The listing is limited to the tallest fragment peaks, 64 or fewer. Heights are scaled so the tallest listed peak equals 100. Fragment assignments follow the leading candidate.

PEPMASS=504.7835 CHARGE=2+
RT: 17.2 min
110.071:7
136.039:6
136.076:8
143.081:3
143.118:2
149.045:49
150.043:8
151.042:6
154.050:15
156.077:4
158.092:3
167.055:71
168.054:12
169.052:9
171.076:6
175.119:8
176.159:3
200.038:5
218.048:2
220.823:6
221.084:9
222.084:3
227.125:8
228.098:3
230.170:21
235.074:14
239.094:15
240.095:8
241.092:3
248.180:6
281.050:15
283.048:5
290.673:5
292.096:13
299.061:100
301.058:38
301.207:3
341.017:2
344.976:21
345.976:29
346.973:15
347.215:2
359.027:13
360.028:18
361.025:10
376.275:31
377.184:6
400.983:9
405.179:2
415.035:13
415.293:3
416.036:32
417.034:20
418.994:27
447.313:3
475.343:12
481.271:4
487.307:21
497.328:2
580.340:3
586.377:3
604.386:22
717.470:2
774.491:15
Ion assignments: {"171.076": "b2-CH4SO", "228.098": "b3-CH4SO", "230.170": "tag ion", "235.074": "b2", "292.096": "b3", "376.275": "y1", "377.184": "a4", "405.179": "b4", "475.343": "y2", "586.377": "y3-H2O", "604.386": "y3", "717.470": "y4", "774.491": "y5"}
Likeliest peptide: SM(+15.99)GIEVK(+229.16) - fair

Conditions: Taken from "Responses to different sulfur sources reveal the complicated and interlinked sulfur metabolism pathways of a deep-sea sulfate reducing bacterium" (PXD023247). The sample material stems from Oceanidesulfovibrio marinus. Sample details: run type: fraction series; strain: CS1; material: cells. Digestion was done with trypsin. Peptides were fragmented with HCD and the spectra were recorded on Q Exactive Plus.